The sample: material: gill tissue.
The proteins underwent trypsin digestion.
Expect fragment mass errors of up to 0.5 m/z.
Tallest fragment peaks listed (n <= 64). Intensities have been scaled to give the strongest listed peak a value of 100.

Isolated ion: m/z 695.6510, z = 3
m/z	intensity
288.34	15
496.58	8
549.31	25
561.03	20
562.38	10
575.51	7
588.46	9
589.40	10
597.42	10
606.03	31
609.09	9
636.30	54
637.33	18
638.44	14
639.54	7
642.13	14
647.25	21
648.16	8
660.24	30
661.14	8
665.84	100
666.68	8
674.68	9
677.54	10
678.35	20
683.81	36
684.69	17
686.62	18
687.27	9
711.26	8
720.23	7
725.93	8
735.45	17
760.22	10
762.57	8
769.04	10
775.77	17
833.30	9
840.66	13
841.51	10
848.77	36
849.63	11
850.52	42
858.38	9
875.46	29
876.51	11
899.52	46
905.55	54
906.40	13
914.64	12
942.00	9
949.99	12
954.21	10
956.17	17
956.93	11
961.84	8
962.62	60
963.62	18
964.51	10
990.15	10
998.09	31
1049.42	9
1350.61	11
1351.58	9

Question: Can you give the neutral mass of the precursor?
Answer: 2083.931 Da = 3 × (m/z − 1.00728).

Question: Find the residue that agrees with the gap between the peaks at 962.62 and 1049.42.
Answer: The peaks are 86.80 apart, matching serine (S) with residue mass 87.03.

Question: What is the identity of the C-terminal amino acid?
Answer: The residue is arginine (R).

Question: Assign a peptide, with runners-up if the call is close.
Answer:
* ADAFNQDISSWDVSNM[Oxidation]IR, probability 99%

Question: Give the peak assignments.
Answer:
* 288.34 = y2
* 549.31 = y4
* 562.38 = y9++
* 606.03 = y10++
* 636.30 = y5
* 637.33 = y5 isotope
* 647.25 = b6
* 648.16 = b6 isotope
* 720.23 = y12++
* 735.45 = y6
* 762.57 = b7
* 769.04 = b14++
* 850.52 = y7
* 858.38 = b8-NH3
* 875.46 = b8
* 876.51 = b8 isotope
* 899.52 = b16++
* 905.55 = y15-H2O++
* 914.64 = y15++
* 949.99 = y16++
* 956.17 = b17++
* 962.62 = b9
* 963.62 = b9 isotope
* 1049.42 = b10
* 1350.61 = b12
* 1351.58 = b12 isotope